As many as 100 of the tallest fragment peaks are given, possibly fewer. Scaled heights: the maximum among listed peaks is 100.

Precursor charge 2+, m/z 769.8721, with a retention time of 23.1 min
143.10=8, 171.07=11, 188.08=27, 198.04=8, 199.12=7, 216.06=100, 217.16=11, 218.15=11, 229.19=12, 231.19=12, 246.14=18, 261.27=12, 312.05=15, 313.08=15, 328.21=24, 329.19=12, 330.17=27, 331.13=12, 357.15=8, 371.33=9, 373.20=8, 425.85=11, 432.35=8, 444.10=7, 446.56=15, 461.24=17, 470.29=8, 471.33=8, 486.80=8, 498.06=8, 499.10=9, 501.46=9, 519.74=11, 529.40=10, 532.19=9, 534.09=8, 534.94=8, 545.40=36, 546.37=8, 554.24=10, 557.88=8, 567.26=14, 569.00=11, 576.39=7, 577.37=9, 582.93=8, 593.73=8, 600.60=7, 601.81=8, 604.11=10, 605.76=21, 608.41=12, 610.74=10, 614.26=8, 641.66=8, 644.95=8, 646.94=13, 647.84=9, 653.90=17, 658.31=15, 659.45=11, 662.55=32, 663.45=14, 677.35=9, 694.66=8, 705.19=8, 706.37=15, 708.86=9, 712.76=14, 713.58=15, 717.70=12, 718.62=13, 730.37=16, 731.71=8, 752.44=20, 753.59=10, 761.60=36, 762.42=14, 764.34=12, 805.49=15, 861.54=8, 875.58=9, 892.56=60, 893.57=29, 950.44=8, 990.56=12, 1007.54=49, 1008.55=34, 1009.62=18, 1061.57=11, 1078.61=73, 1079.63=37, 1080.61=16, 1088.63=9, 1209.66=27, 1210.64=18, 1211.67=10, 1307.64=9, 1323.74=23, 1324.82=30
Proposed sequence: NTNMADSFIRQNK
Estimated confidence: 99%
Elemental formula: C63H103N21O22S
Bonds covered: 9 of 12
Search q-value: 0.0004
Protein: Glucanase (cel9P, Q0PRM9)
Protein's organism: Ruminiclostridium cellulolyticum
Observed mass: 1537.730 Da
Peak labels: 188.08: a2, 198.04: b2-H2O, 216.06: b2, 261.27: y2, 313.08: b3-NH3, 330.17: b3, 444.10: b4-NH3, 461.24: b4, 532.19: b5, 545.40: y4, 546.37: y4 M+1, 658.31: y5, 662.55: y11(2+), 706.37: a7, 805.49: y6, 875.58: y7-NH3, 892.56: y7, 893.57: y7 M+1, 990.56: y8-NH3, 1007.54: y8, 1008.55: y8 M+1, 1061.57: y9-NH3, 1078.61: y9, 1079.63: y9 M+1, 1209.66: y10, 1210.64: y10 M+1, 1323.74: y11

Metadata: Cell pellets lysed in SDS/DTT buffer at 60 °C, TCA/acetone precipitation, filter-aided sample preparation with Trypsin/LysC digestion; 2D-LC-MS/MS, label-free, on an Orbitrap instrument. Sample conditions: organism: Ruminiclostridium cellulolyticum + Desulfovibrio vulgaris + Methanospirillum hungatei + Methanosaeta concilii; strain: H10 + Hildenborough + JF-1 + GP6; material: cells (quad-culture cell pellet); medium: modified VM medium with 10 g/L cellulose. Digestion protease: trypsin. Note that the data were acquired on LTQ Orbitrap Elite with HCD fragmentation. Expect fragment mass errors of up to 0.5 m/z.